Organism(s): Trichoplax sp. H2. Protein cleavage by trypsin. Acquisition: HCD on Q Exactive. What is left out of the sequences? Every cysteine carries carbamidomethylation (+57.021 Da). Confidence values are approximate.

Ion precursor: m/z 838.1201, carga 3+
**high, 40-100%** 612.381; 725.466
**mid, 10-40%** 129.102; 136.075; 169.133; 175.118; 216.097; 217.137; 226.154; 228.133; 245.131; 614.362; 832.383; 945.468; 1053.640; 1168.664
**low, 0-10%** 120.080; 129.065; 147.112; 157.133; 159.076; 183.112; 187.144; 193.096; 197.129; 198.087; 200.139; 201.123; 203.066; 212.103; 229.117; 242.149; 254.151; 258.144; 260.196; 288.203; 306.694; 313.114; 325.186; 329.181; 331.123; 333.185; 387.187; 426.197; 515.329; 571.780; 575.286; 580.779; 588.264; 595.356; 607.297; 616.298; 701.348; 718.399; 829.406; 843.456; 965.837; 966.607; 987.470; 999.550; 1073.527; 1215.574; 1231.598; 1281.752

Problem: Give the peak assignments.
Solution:
- 175.118: y1+
- 288.203: y2+
- 515.329: y4+
- 612.381: y5+
- 306.694: y5++
- 725.466: y6+
- 966.607: y8+
- 1053.640: y9+
- 1168.664: y10+
- 1281.752: y11+
- 245.131: b2+
- 575.286: b5+
- 832.383: b7+
- 945.468: b8+
- 1073.527: b9+
- 580.779: b10++
- 1231.598: b11+
- 616.298: b11++
- 595.356: y5-NH3+
- 571.780: b10-H2O++
- 607.297: b11-H2O++
- 217.137: a2+
- 159.076: int. SA
- 198.087: int. QS-H2O
- 200.139: int. NL-CO
- 201.123: int. ID-CO
- 203.066: int. SD
- 212.103: int. PN
- 216.097: int. QS
- 228.133: int. NL
- 229.117: int. ID
- 242.149: int. QI
- 258.144: int. KE
- 313.114: int. DSQ-H2O
- 325.186: int. LPN
- 329.181: int. IQS
- 331.123: int. DSQ
- 387.187: int. SAID

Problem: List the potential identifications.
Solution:
1) LMSDKEQIQSAIDSQILPNLIR [0.99]

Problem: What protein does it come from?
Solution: Importin subunit alpha (TRIADDRAFT_56212, B3RXH6, Trichoplax adhaerens), residues 360 to 381.

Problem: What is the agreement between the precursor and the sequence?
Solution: Expected m/z 838.1195; deviation +0.7 ppm.

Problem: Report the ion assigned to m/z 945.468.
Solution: m/z 945.468 represents b8+, namely the first 8 residues (LMSDKEQI), charge 1+.